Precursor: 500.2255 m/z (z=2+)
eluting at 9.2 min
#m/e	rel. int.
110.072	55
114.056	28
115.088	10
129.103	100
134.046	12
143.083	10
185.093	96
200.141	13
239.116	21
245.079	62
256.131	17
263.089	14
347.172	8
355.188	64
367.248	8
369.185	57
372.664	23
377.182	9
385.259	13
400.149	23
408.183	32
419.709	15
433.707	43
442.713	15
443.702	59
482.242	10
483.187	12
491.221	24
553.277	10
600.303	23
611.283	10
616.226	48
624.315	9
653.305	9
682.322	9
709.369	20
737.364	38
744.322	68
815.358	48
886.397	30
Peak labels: y1 +D 134.046 | y2 +E 263.089 | y3 +H 400.149 | y5 +DT 616.226 | y6 +K 744.322 | y6 2+ 372.664 | y7 +A 815.358 | y7 2+ 408.183 | y8 +A 886.397 | y8 2+ 443.702 | b1 +[Acetyl]-A 114.056 | b2 +A 185.093 | b3 +A 256.131 | b6 +KDT 600.303 | b7 +H 737.364 | b7 2+ 369.185 | b8 2+ +E 433.707 | y2-H2O 245.079 | y4-H2O 483.187 | a7 709.369 | prec-H2O 2+ 491.221 | internal-AA-CO 115.088 | internal-AA 143.083 | internal-AK 200.141 | internal-TH 239.116 | internal-KDTH 482.242 | immonium H 110.072
Call: [Acetyl]-AAAKDTHED
ID confidence: 0.99
Alternative assignments: none
PTMs: acetylation on the N-terminus; Calculated monoisotopic mass: 998.4305 Da; Precursor mass error: +5.9 ppm; Share of listed intensity explained: 76%; Bond coverage: 7 of 8; Neutral mass: 998.436 Da; Order not shown by the fragments: D5-T6

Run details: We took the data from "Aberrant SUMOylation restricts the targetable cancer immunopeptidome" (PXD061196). Taxonomy: Homo sapiens. Experimental condition: strain: Karpas-1106P; material: cells (cell line); health: primary mediastinal large B-cell lymphoma; extract: HLA class-I bound peptides (W6/32 immunopurification). Which protease was used? None; the peptides were measured undigested. Acquisition: HCD on Q Exactive.